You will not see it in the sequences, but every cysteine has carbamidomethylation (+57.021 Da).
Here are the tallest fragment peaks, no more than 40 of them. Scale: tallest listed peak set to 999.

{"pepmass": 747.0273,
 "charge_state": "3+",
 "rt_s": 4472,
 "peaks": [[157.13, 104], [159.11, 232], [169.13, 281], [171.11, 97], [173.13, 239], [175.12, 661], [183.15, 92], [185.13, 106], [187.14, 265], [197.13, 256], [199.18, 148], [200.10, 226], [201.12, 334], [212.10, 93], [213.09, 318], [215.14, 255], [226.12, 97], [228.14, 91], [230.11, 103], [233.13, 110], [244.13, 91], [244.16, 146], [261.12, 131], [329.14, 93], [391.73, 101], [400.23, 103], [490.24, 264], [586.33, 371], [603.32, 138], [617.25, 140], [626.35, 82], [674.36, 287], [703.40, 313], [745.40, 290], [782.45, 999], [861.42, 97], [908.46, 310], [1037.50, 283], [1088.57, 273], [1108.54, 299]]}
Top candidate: [Acetyl]-TSSNNAATLTQAEYAAIWER 0.90
Mods: acetylation on the N-terminus
Error: +2.1 ppm
Explained intensity: 36%
Backbone bonds with an ion: 9 of 19
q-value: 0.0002
Source protein: EF-hand domain-containing protein (PTTT1_LOCUS10492, A0A8J9TGK5)
Location: 2-21
Organism: Phaeodactylum tricornutum
Residues the ladder does not order: T1-A6, A7-Q11, W18-E19
Peak annotations: 175.12 [y1]; 213.09 [b2-H2O]; 908.46 [y7]; 1108.54 [y9]; 745.40 [y6]; 674.36 [y5]; 1037.50 [y8]; 490.24 [y3]; 617.25 [b6]; 603.32 [y4]; 226.12 [int AAT-H2O]; 244.13 [int AAT]

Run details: Species sampled: Phaeodactylum tricornutum. Conditions of this sample: material: cells. The peptides come from proteins digested with trypsin. Acquired on Q Exactive Plus.